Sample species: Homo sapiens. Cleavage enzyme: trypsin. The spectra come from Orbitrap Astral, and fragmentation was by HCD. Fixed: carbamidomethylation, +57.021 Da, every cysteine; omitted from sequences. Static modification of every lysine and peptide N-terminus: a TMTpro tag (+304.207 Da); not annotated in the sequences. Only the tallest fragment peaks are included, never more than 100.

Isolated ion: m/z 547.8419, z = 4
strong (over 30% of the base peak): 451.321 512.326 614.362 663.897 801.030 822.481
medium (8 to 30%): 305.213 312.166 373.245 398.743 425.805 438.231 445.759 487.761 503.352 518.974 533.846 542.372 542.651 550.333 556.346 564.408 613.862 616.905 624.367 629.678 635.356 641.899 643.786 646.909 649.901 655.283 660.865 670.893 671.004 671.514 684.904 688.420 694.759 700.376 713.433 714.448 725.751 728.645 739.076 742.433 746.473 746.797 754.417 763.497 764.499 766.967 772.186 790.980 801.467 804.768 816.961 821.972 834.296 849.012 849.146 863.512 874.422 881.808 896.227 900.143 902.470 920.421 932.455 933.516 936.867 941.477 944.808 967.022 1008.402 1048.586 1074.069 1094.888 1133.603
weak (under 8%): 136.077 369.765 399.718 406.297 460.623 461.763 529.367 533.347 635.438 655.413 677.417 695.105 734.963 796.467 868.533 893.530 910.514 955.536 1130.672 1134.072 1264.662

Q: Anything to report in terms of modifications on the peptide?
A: No.

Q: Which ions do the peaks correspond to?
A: 451.321 y1; 564.408 y2; 635.438 y3; 763.497 y4; 425.805 b2 2+; 614.362 b5 2+; 663.897 b6 2+; 713.433 b7 2+; 746.473 y4-NH3; 660.865 y9-H2O 2+; 305.213 intact tag

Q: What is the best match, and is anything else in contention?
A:
  IKFDDVVQAIK (99%)

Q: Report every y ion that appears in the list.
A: y1, y2, y3 and y4.

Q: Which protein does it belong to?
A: 1-phosphatidylinositol 4,5-bisphosphate phosphodiesterase gamma-2 (PLCG2, P16885), residues 380 to 390.